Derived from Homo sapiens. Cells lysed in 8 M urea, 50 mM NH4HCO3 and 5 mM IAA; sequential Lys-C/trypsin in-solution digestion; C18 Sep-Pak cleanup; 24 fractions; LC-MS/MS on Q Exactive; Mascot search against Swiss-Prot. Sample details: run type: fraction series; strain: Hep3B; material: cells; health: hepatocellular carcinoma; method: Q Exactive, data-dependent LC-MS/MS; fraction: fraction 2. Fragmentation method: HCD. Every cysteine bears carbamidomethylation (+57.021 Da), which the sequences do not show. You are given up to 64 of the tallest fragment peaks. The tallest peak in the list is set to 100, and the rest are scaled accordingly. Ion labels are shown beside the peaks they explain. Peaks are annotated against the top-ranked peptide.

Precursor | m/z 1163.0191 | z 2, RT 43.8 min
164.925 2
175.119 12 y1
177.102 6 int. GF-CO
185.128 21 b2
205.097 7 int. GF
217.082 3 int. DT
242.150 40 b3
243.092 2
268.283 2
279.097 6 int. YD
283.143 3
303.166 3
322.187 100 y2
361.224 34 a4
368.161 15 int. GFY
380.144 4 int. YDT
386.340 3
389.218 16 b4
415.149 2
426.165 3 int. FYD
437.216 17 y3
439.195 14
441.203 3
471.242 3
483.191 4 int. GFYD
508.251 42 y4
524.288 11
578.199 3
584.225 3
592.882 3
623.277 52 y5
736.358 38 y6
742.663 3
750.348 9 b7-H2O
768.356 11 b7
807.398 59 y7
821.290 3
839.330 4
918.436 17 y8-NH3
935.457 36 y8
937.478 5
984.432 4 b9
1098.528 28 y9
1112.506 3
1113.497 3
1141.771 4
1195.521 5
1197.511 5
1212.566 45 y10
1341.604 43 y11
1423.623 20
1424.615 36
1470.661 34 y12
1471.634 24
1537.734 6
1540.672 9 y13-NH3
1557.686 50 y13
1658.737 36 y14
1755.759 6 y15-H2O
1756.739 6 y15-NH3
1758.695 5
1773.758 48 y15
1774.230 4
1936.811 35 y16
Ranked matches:
- ALGFYDTSEENYQALDADFR, probability 99%
Modifications: none; Chemical formula: C103H145N25O37; Calculated mass: 2324.0233 Da; Share of listed intensity explained: 83%; Bonds covered: 18 of 19; Source protein: Cell division cycle 5-like protein (CDC5L, Q99459); Organism: Homo sapiens; Order taken from the database: A1-L2